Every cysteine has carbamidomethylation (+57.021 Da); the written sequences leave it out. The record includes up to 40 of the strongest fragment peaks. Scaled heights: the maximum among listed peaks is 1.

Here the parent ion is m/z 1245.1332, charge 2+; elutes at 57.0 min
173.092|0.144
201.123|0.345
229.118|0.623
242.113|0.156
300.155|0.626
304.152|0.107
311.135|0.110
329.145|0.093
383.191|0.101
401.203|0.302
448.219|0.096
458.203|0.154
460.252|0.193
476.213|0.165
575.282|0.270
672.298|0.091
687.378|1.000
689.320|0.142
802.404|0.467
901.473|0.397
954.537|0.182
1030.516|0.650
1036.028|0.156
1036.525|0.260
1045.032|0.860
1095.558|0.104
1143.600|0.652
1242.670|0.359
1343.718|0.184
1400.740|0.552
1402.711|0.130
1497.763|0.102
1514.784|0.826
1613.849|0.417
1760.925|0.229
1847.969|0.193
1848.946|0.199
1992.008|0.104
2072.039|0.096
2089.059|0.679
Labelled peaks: 173.092 [internal AT]; 201.123 [a2]; 229.118 [b2]; 242.113 [internal PGS]; 300.155 [b3]; 304.152 [y3]; 329.145 [internal PGSS]; 383.191 [b4-H2O]; 401.203 [b4]; 448.219 [internal SFVN]; 460.252 [y4]; 476.213 [internal PGSSF]; 575.282 [internal PGSSFV]; 687.378 [y7]; 802.404 [y8]; 901.473 [y9]; 1030.516 [y10]; 1036.028 [y21-H2O^2+]; 1036.525 [y21-NH3^2+]; 1045.032 [y21^2+]; 1095.558 [y22^2+]; 1143.600 [y11]; 1242.670 [y12]; 1343.718 [y13]; 1400.740 [y14]; 1497.763 [y15-NH3]; 1514.784 [y15]; 1613.849 [y16]; 1760.925 [y17]; 1992.008 [y20]; 2072.039 [y21-NH3]; 2089.059 [y21]
Candidates: {"DLATPGSSFVNGTVIEVDGGLRPST": 0.99}
Modifications: none; Molecular formula: C107H173N29O39; Calculated mass: 2488.2445 Da; Error: +2.9 ppm; Matched intensity: 90%; Protein: 3-oxacyl-ACP reductase (FRAAL0883, Q0RSB4); Protein positions: 219-243; Protein's organism: Frankia alni; Order not fixed by the main ion series: D1-L2, G6-S8, G19-L21, P23-T25

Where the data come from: Taxon: Frankia alni ACN14a. Proteolysis: trypsin. Acquired on Q Exactive.